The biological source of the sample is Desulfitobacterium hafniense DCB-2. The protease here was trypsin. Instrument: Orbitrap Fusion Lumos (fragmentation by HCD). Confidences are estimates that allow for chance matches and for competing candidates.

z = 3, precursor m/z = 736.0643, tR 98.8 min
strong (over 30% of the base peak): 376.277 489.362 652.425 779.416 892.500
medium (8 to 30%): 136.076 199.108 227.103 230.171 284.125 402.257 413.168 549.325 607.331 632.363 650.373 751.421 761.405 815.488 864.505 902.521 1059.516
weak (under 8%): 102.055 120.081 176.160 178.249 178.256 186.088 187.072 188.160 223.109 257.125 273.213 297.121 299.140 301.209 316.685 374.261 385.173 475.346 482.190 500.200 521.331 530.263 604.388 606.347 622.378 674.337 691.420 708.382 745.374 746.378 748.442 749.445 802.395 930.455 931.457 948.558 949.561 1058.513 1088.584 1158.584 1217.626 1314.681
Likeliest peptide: (+229.16)-ATFTEIPEGESYYLK(+229.16)
How sure: 0.99
PTMs: a TMT 6/10/11-plex tag on the N-terminus and a TMT 6/10/11-plex tag on K15
Calculated monoisotopic mass: 2205.1611 Da
Precursor mass error: +4.5 ppm
Backbone bonds with an ion: 13 of 14
Protein: Prokaryotic membrane lipoprotein lipid attachment site profile (Dhaf_1643, B8FPG4)
Location: 231-245
Species: Desulfitobacterium hafniense
Stretches of unproven order: G9-E10
Peak assignments: 102.055: immonium E | 120.081: immonium F | 136.076: immonium Y | 187.072: int EG | 199.108: int PE-CO | 227.103: int PE | 230.171: whole tag | 273.213: a1 | 284.125: int PEG | 301.209: b1 | 374.261: a2 | 376.277: y1 | 402.257: b2 | 413.168: int PEGE | 489.362: y2 | 500.200: int PEGES | 521.331: a3 | 549.325: b3 | 622.378: a4 | 632.363: b4-H2O | 650.373: b4 | 652.425: y3 | 751.421: a5 | 761.405: b5-H2O | 779.416: b5 | 815.488: y4 | 864.505: a6 | 892.500: b6 | 902.521: y5 | 1088.584: y7 | 1217.626: y8 | 1314.681: y9